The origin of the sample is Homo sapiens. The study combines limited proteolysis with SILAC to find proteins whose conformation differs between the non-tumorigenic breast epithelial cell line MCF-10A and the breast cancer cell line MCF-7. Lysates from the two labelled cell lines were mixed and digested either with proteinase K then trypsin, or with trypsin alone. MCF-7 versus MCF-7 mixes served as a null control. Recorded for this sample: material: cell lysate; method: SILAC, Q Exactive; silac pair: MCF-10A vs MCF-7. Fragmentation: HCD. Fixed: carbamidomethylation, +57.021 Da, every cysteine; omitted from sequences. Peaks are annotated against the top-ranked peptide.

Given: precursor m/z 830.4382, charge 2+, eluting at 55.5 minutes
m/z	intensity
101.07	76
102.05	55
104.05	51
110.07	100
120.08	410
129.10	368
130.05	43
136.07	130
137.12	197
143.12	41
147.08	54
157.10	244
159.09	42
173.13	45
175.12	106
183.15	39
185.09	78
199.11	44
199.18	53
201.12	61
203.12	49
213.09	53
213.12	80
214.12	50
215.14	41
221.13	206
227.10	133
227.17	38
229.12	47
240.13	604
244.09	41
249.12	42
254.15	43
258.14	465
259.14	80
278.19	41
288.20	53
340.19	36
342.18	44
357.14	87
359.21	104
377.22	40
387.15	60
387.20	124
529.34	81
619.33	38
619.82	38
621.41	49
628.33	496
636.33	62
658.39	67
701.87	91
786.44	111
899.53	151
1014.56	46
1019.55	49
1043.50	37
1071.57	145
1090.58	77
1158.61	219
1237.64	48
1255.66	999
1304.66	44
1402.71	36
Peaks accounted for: 175.12 y1 +R | 288.20 y2 +I | 529.34 y4 +QL | 658.39 y5 +E | 786.44 y6 +Q | 899.53 y7 +I | 1014.56 y8 +D | 1071.57 y9 +G | 1158.61 y10 +S | 1255.66 y11 +P | 628.33 y11^2+ | 1402.71 y12 +F | 701.87 y12^2+ | 157.10 b2 +GV | 258.14 b3 +T | 1237.64 y11-18 | 619.33 y11-18^2+ | 619.82 y11-17^2+ | 240.13 b3-18 | 387.20 b4-18 | 129.10 a2 | 173.13 int. VT-28 | 185.09 int. PS | 199.18 int. LI-28 | 201.12 int. VT | 221.13 int. TF-28 | 227.17 int. LI | 229.12 int. DI | 249.12 int. TF | 357.14 int. PSGD | 101.07 imm. Q | 102.05 imm. E | 120.08 imm. F
Top hit: GVTFPSGDIQEQLIR, 0.99
Modified residues: none; Molecular formula: C73H118N20O24; Monoisotopic mass: 1658.8628 Da; Precursor mass error: -0.6 ppm; Backbone bonds with an ion: 12 of 14; Species: Homo sapiens; Observed mass: 1658.862 Da; Stretches of unproven order: G1-V2, Q12-L13